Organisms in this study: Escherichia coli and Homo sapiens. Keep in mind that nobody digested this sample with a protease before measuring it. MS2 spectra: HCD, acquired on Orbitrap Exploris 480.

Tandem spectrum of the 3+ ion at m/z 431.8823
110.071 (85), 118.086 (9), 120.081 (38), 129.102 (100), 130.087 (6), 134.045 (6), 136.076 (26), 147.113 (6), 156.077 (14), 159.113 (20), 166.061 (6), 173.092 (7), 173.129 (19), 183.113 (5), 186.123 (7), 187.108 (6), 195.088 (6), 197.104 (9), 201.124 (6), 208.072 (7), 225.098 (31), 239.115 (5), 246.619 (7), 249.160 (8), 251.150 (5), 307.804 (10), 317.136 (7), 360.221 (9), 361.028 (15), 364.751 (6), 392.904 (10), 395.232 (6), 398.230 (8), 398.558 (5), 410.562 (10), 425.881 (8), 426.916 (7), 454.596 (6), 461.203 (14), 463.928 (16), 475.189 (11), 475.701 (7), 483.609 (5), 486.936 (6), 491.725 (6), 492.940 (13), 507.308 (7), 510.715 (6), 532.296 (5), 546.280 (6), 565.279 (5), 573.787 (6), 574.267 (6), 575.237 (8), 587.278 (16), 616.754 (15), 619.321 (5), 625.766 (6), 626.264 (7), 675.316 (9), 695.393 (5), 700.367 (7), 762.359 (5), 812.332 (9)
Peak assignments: {"147.11": "y1 +K", "395.23": "y3 +TF", "532.30": "y4 +H", "619.32": "y5 +S", "573.79": "y11^2+", "546.28": "b6", "675.32": "b7 +E", "762.36": "b8 +S", "574.27": "b11^2+ +HTF", "129.10": "y1-18", "130.09": "y1-17", "565.28": "y11-17^2+", "491.73": "b10-18^2+", "425.88": "precursor-18^3+", "110.07": "immonium H", "120.08": "immonium F"}
Best hit: FGRGGAESHTFK (prob. 99%)
Modified residues: none; Calculated monoisotopic mass: 1292.6262 Da; Matched intensity: 40%; Protein match: Cysteine-rich protein 1 (CRIP1, P50238); Residues: 66-77; Taxon: Homo sapiens